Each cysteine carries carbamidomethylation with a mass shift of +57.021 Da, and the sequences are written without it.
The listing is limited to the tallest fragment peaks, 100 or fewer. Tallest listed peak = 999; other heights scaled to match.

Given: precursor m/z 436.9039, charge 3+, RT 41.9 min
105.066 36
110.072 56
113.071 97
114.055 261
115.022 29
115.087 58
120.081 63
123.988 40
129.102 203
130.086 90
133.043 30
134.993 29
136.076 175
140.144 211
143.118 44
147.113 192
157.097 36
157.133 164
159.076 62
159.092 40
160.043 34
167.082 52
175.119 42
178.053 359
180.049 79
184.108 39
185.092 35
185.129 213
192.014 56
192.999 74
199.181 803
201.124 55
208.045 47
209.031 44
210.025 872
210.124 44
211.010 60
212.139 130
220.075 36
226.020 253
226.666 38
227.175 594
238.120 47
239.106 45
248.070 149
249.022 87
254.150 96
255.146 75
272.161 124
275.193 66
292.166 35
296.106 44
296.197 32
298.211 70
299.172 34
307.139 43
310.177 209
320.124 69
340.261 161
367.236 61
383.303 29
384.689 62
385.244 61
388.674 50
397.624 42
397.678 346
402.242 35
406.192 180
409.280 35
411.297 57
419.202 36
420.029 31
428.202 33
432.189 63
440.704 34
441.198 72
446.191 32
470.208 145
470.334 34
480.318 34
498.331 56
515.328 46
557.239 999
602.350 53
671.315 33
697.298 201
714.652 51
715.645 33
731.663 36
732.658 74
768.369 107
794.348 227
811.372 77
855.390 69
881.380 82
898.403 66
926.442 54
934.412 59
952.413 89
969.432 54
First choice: LLLASPR[+0.9840]SCYK (90%)
Mods: citrullination on R7 | Elemental formula: C58H97N15O17S | Calculated monoisotopic mass: 1307.6908 Da | Precursor error: -0.7 ppm | Share of listed intensity explained: 57% | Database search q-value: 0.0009 | Order not shown by the fragments: P6-R7
What each peak is:
| m/z | ion |
|---|---|
| 147.113 | y1 |
| 310.177 | y2 |
| 470.208 | y3 |
| 557.239 | y4 |
| 811.372 | y6 |
| 406.192 | y6^2+ |
| 898.403 | y7 |
| 227.175 | b2 |
| 340.261 | b3 |
| 411.297 | b4 |
| 498.331 | b5 |
| 129.102 | y1-18 |
| 130.086 | y1-17 |
| 292.166 | y2-18 |
| 697.298 | y5-17 |
| 794.348 | y6-17 |
| 397.678 | y6-17^2+ |
| 881.380 | y7-17 |
| 440.704 | y7-18^2+ |
| 441.198 | y7-17^2+ |
| 952.413 | y8-17 |
| 480.318 | b5-18 |
| 199.181 | a2 |
| 383.303 | a4 |
| 470.334 | a5 |
| 157.097 | SP-28 internal |
| 157.133 | LA-28 internal |
| 159.076 | AS internal |
| 167.082 | SP-18 internal |
| 185.092 | SP internal |
| 185.129 | LA internal |
| 220.075 | SC-28 internal |
| 248.070 | SC internal |
| 254.150 | LAS-18 internal |
| 255.146 | PR[+0.9840] internal |
| 272.161 | LAS internal |
| 298.211 | LLA internal |
| 385.244 | LLAS internal |
| 133.043 | imm. C(cam) |
| 136.076 | imm. Y |

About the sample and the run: Proteins were digested with trypsin. Instrument: Q Exactive (fragmentation by HCD).